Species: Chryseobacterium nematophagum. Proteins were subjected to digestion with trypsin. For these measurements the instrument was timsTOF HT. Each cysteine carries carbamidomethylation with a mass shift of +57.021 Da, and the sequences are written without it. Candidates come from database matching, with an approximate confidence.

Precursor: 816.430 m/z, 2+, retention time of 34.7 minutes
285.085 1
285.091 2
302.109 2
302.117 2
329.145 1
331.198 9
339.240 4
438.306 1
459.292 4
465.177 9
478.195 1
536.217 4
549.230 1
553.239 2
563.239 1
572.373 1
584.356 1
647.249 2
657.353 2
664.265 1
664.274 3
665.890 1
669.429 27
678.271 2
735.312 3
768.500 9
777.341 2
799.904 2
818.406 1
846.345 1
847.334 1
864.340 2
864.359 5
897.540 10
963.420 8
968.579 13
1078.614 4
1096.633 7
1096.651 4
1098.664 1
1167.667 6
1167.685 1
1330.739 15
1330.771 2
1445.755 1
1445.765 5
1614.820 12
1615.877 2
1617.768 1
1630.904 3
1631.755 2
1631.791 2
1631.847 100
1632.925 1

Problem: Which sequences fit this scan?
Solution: WDYAQAEVPLKPSK (0.99)

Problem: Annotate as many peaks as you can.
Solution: 302.117 b2+, 329.145 int(QAE), 331.198 y3+, 339.240 int(PLK), 438.306 int(VPLK), 459.292 y4+, 465.177 b3+, 478.195 int(DYAQ), 536.217 b4+, 572.373 y5+, 647.249 b5-NH3+, 657.353 y12-NH3++, 664.274 b5+, 669.429 y6+, 735.312 b6+, 768.500 y7+, 846.345 b7-H2O+, 847.334 b7-NH3+, 864.359 b7+, 897.540 y8+, 963.420 b8+, 968.579 y9+, 1078.614 y10-H2O+, 1096.633 y10+, 1167.667 y11+, 1330.739 y12+, 1445.765 y13+, 1631.847 precursor+

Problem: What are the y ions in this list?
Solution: y3, y4, y5, y6, y7, y8, y9, y10, y11, y12 and y13.